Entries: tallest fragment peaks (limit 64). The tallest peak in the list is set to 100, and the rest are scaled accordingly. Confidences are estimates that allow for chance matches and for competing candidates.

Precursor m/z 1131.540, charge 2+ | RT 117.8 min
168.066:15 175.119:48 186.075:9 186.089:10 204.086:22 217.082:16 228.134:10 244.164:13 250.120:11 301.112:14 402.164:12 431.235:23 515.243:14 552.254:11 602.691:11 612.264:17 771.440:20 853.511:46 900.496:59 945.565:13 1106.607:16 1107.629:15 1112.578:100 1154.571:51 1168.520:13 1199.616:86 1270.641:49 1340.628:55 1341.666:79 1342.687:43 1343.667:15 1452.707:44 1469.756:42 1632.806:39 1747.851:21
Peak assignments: 175.12 y1; 186.09 internal-GQ; 217.08 b2; 402.16 b4; 431.24 y4; 515.24 b5; 612.26 b6-H2O; 771.44 y8; 900.50 y9; 1112.58 y11; 1199.62 y12; 1270.64 y13; 1341.67 y14; 1452.71 y15-NH3; 1469.76 y15; 1632.81 y16; 1747.85 y17
Candidates:
#1 TDGQLN(+0.98)YQAASPDEGALVNAAR [90%]
#2 TDGQLNYQAASPDEGALVNAAR isolated at M+1 [10%]
PTMs: deamidation on N6; Chemical formula: C94H148N28O37; Calculated mass: 2261.0560 Da; Matched intensity: 64%; Species: Homo sapiens; Residues the ladder does not order: T1-D2, G3-Q4, P12-D13, G15-V18, N19-A21

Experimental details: Sample from Homo sapiens. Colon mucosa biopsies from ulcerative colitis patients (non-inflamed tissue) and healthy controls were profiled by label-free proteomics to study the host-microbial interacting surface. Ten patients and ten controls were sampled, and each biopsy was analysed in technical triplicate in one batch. Sample details: material: colon mucosa biopsy (sigmoid); clinical group: ulcerative colitis (non-inflamed tissue); method: nanoLC C18, Q Exactive Plus, positive DDA, label-free. The peptides come from proteins digested with trypsin. Acquired with HCD fragmentation.